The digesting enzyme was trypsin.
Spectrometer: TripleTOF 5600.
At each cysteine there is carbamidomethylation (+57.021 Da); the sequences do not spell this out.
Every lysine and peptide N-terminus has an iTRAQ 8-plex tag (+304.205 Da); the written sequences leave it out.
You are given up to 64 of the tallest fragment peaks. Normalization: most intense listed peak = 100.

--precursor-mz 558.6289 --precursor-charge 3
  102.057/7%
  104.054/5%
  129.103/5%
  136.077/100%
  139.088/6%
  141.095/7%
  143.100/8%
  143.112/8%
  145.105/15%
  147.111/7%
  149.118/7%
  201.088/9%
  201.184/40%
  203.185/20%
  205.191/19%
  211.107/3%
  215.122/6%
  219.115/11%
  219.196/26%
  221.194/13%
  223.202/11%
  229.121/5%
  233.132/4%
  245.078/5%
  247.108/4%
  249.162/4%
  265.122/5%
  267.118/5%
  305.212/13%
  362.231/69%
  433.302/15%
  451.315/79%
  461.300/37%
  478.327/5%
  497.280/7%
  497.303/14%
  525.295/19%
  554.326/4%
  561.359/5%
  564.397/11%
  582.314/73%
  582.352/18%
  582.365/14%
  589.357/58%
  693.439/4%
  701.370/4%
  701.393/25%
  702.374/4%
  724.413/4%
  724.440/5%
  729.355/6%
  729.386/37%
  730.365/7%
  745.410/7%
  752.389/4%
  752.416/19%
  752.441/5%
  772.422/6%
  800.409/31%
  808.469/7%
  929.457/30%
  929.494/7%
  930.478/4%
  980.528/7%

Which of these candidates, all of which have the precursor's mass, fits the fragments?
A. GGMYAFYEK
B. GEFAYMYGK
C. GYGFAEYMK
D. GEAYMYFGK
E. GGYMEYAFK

C, that is, GYGFAEYMK.

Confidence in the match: near certain, 99%
Labelled peaks: Imm-M = 104.054, Imm-Y = 136.077, whole tag = 305.212, b1 = 362.231, y1-H2O = 433.302, y1 = 451.315, a2 = 497.303, b2 = 525.295, a3 = 554.326, b3 = 582.314, y2 = 582.365, b4 = 729.386, y3 = 745.410, a5 = 772.422, b5 = 800.409, b6 = 929.457